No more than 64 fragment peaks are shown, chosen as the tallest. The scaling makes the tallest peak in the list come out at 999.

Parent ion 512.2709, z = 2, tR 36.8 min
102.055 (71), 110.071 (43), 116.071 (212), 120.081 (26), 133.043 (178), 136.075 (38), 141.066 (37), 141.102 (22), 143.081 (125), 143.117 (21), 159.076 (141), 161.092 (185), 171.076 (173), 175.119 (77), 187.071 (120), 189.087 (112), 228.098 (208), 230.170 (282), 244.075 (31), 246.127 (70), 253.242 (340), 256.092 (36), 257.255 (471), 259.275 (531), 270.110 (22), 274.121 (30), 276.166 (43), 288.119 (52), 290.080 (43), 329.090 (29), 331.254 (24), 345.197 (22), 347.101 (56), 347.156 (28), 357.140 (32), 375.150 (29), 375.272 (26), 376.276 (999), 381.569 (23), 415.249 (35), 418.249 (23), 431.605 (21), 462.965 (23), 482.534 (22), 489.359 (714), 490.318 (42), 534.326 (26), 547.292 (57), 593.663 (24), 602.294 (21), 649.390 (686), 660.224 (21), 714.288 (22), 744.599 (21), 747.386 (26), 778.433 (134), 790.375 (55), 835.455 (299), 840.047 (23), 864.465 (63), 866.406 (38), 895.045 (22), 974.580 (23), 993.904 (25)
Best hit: STGEC[Carbamidomethyl]LK[TMT6plex] - 98%
Mods: carbamidomethylation on C5 and a TMT 6/10/11-plex tag on K7
Calculated mass: 1022.5269 Da
Error: +0.3 ppm
Backbone bonds with an ion: 5 of 6
Source protein: Laminin, gamma 1 (MGAL_10B079776, A0A8B6GPC6)
Position in protein: 868-874
Fragment matches: imm(E) = 102.055; imm(C(cam)) = 133.043; int(TG-H2O) = 141.066; int(TG) = 159.076; a2+ = 161.092; b2-H2O+ = 171.076; int(GE) = 187.071; b2+ = 189.087; b3-H2O+ = 228.098; tag ion = 230.170; int(C[Carbamidomethyl]L-CO) = 246.127; int(TGE-H2O) = 270.110; int(C[Carbamidomethyl]L) = 274.121; int(TGE) = 288.119; int(EC[Carbamidomethyl]) = 290.080; int(GEC[Carbamidomethyl]-H2O) = 329.090; int(GEC[Carbamidomethyl]) = 347.101; a4+ = 347.156; b4-H2O+ = 357.140; b4+ = 375.150; y1+ = 376.276; y2+ = 489.359; y3+ = 649.390; y4+ = 778.433; y5+ = 835.455

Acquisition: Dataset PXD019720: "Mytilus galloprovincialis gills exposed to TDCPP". Sample source (organism): Mytilus galloprovincialis. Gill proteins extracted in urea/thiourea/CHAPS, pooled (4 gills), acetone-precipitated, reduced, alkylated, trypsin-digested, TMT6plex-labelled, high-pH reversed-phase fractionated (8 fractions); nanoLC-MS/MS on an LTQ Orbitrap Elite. Peptides were generated by digestion with trypsin. Instrument = LTQ Orbitrap Elite.